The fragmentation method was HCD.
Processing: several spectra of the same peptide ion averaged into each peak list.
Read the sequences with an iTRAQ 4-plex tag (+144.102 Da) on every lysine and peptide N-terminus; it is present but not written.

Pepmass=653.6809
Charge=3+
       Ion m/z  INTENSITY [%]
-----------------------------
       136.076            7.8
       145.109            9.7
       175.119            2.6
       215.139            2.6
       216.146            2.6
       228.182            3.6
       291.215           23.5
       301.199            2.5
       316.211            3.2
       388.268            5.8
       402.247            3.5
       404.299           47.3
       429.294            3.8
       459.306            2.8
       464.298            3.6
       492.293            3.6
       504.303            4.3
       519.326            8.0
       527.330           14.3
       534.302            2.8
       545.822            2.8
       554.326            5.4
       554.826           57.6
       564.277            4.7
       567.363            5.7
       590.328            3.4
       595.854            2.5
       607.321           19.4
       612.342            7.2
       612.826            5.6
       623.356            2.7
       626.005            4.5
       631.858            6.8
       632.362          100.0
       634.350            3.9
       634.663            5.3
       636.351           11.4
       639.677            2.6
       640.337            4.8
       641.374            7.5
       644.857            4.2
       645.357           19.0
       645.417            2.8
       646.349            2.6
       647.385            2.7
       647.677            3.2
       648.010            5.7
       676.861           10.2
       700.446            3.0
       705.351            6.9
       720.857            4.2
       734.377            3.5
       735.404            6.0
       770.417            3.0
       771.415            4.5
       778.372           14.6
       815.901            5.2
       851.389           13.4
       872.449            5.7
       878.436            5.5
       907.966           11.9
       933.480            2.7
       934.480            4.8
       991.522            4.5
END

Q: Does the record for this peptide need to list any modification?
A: No modification to report.

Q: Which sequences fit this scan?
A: ALYDEDTKTDDLK
Probability: 99%

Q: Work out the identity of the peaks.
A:
  136.08 Y immonium
  145.11 tag ion
  216.15 b1
  291.22 y1
  404.30 y2
  464.30 a3
  492.29 b3
  504.30 y6(2+)
  519.33 y3
  545.82 y7-H2O(2+)
  554.83 y7(2+)
  590.33 int. DTKT
  607.32 b4
  612.34 y8(2+)
  612.83 b8(2+)
  634.35 y4
  647.68 parent-H2O(3+)
  648.01 parent-NH3(3+)
  676.86 y9(2+)
  720.86 b10(2+)
  734.38 y10(2+)
  735.40 y5
  778.37 b11(2+)
  815.90 y11(2+)
  851.39 b6
  872.45 y12(2+)

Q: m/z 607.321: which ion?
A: The ion b4 accounts for m/z 607.321: the first 4 residues (ALYD), charge 1+.